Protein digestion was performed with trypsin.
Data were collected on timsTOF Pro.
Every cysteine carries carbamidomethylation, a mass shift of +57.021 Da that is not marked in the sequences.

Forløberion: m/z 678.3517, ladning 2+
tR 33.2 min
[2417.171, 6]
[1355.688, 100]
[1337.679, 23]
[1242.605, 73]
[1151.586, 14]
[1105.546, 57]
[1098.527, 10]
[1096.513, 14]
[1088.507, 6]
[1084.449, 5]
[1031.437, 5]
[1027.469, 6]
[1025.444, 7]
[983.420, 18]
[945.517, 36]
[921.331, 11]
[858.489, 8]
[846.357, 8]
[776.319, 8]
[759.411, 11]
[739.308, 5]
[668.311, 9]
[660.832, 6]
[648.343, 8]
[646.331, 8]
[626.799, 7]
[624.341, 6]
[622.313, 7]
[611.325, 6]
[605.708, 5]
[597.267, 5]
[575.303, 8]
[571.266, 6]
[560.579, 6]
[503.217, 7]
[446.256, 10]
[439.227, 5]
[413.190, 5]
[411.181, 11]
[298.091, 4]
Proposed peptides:
1) IHCSVLAEDAIK | 99%
Theoretical neutral mass: 1354.6915 Da
Backbone bonds with an ion: 10 of 11
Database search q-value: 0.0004
Measured neutral mass: 1354.689 Da
Peak annotations: 1355.688 (prec) | 1242.605 (y11) | 1105.546 (y10) | 945.517 (y9) | 1096.513 (b10) | 759.411 (y7) | 411.181 (b3) | 446.256 (y4) | 646.331 (y6) | 575.303 (y5) | 858.489 (y8) | 1025.444 (b9) | 1088.507 (y10-NH3) | 597.267 (b5)